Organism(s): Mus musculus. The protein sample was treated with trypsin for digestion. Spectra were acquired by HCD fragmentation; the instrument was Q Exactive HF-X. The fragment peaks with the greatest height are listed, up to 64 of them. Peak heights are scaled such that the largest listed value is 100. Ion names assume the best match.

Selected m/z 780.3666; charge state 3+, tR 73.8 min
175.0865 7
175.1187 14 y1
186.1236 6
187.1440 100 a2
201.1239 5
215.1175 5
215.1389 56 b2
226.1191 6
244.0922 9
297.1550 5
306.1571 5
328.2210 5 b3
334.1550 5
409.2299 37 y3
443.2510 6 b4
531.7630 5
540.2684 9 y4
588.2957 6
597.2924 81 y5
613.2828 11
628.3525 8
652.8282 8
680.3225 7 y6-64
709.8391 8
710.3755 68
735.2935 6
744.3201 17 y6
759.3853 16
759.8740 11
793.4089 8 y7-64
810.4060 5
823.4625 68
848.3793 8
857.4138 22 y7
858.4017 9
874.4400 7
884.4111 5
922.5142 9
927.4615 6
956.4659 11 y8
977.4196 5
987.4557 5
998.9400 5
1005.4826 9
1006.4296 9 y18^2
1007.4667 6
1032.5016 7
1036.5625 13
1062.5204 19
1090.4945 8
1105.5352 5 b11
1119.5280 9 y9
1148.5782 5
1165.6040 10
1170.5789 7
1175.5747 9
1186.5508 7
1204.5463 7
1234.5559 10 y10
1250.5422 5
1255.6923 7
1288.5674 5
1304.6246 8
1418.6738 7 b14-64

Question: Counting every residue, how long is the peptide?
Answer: Residue count: 21.

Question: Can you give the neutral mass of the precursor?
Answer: Taking the proton mass 1.00728 off the m/z and then multiplying by 3 gives 2338.078 Da.

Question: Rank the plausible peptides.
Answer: TIIDM[+15.9949]SSANGVDYVIM[+15.9949]GMPHR
Conf.: high, 98%

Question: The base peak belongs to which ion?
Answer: What appears at m/z 187.1440 is a2, namely the first 2 residues (TI), charge 1+, minus CO.

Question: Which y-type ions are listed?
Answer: y1, y3, y4, y5, y6, y7, y8, y9, y10 and y18.

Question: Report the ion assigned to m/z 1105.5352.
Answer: The ion b11 accounts for m/z 1105.5352: the first 11 residues (TIIDMSSANGV), charge 1+.

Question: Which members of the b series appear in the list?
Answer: b2, b3, b4 and b11.